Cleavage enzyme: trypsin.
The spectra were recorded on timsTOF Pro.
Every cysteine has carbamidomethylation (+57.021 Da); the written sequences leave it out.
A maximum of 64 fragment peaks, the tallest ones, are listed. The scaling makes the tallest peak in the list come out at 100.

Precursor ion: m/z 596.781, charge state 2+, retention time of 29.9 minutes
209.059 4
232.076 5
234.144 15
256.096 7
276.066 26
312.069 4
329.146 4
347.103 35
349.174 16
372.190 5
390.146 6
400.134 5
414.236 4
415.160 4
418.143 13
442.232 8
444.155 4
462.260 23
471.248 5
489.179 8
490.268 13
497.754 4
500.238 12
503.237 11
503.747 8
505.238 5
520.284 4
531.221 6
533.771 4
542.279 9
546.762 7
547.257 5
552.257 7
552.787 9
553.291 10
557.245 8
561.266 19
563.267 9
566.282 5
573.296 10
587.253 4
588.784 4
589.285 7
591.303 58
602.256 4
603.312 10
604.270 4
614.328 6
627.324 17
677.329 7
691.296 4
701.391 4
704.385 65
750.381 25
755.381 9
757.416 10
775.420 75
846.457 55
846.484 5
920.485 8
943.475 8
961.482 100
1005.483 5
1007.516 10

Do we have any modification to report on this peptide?
None.

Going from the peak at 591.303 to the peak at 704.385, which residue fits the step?
A residue mass of 113.084, that of leucine or isoleucine (L/I), matches the observed gap of 113.082.

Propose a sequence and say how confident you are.
1) ACDAALELDSK 99%

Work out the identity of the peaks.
[(232.076, "b2"), (234.144, "y2"), (276.066, "int(CD)"), (347.103, "b3"), (349.174, "y3"), (390.146, "a4"), (400.134, "b4-H2O"), (418.143, "b4"), (462.260, "y4"), (471.248, "int(LELD)"), (489.179, "b5"), (552.257, "y10-H2O²⁺"), (561.266, "y10²⁺"), (573.296, "y5-H2O"), (591.303, "y5"), (602.256, "b6"), (704.385, "y6"), (757.416, "y7-H2O"), (775.420, "y7"), (846.457, "y8"), (943.475, "y9-H2O"), (961.482, "y9")]

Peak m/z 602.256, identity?
For m/z 602.256, the assignment is b6: the first 6 residues (ACDAAL), charge 1+.